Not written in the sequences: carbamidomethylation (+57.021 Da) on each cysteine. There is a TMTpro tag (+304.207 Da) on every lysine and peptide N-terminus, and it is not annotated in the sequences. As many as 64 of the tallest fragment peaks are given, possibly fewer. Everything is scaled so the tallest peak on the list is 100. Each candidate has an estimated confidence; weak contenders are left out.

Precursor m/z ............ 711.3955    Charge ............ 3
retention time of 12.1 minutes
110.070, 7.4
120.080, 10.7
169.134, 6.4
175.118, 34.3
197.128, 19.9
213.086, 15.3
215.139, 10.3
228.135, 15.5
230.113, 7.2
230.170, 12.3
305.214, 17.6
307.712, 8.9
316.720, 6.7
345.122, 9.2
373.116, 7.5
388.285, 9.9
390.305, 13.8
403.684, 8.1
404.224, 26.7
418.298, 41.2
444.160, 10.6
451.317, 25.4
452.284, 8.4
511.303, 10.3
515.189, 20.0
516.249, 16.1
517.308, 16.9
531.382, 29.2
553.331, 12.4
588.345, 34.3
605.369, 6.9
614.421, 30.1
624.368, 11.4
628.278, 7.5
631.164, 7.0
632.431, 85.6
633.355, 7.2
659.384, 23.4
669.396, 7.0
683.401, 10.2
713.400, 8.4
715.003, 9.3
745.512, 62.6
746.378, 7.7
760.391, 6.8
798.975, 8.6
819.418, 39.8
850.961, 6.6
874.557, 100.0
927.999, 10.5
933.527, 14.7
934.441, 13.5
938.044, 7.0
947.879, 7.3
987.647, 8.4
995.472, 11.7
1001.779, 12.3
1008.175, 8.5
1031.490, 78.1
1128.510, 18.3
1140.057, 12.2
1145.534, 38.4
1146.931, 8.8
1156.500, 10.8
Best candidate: LITIEINPDCAAITQR
Estimated probability: 0.99
Modified residues: only the fixed ones
Monoisotopic mass: 2131.1632 Da
Error: +0.7 ppm
Matched intensity: 71%
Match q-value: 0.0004
Source protein: Catechol O-methyltransferase (COMT, P21964)
Order taken from the database: T14-Q15
Peak annotations:
y1	175.118
int(IT-H2O)	197.128
int(PD)	213.086
int(IT)	215.139
int(IN)	228.135
int(TQ)	230.113
cleaved tag	305.214
int(PDC)	373.116
a1	390.305
y3	404.224
b1	418.298
int(PDCAA)	515.189
y9++	516.249
y4	517.308
b2	531.382
y5	588.345
b3-H2O	614.421
int(PDCAAI)	628.278
b3	632.431
y6	659.384
b4	745.512
y7	819.418
b5	874.557
y8	934.441
b6	987.647
y9	1031.490
y10-NH3	1128.510
y10	1145.534

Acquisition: The biological material was derived from Homo sapiens. Conditions of this sample: run type: fraction series; material: spinal cord tissue; extract: high-pH reversed-phase peptide fraction; fraction: 05. Peptides were generated by digestion with trypsin. Mass spectrometer: Orbitrap Astral. Fragmentation method: HCD.